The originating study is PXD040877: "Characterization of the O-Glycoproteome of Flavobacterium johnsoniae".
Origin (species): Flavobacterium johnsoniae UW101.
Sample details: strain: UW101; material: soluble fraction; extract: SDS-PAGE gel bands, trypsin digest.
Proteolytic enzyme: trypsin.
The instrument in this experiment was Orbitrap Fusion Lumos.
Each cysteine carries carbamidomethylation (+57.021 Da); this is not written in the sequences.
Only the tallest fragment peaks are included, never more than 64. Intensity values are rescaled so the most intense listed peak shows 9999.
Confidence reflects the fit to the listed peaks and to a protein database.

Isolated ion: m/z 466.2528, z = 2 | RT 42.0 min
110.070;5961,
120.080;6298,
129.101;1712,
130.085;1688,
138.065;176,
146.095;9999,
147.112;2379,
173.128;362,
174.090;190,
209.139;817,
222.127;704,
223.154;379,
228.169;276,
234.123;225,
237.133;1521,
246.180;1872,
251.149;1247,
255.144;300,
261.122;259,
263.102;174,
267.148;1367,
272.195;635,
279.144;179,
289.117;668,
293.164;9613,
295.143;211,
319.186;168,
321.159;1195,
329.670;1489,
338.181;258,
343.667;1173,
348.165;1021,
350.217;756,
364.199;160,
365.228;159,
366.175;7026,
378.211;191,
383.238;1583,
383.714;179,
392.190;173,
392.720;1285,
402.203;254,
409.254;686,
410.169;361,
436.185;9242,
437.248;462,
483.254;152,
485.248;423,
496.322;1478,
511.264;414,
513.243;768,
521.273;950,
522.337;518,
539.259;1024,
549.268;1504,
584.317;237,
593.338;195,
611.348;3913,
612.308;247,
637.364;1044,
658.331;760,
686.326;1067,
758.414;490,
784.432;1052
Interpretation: (+26.02)-FFDLHVK (prob. 85%)
Calculated monoisotopic mass: 930.4963 Da
Cleavages seen: 6 of 6
Precursor neutral mass: 930.491 Da
Order not fixed by the main ion series: none
Labelled peaks: 110.070 = H immonium, 120.080 = F immonium, 129.101 = y_1-H2O, 130.085 = y_1-NH3, 146.095 = a_1, 147.112 = y_1, 174.090 = b_1, 209.139 = int HV-CO, 223.154 = int LH-CO, 228.169 = y_2-H2O, 237.133 = int HV, 246.180 = y_2, 251.149 = int LH, 263.102 = int FD, 293.164 = a_2, 321.159 = b_2, 343.667 = b_5^2+, 350.217 = int LHV, 365.228 = y_3-H2O, 366.175 = int DLH, 383.238 = y_3, 436.185 = b_3, 496.322 = y_4, 513.243 = int FDLH, 521.273 = a_4, 549.268 = b_4, 593.338 = y_5-H2O, 611.348 = y_5, 658.331 = a_5, 686.326 = b_5, 758.414 = y_6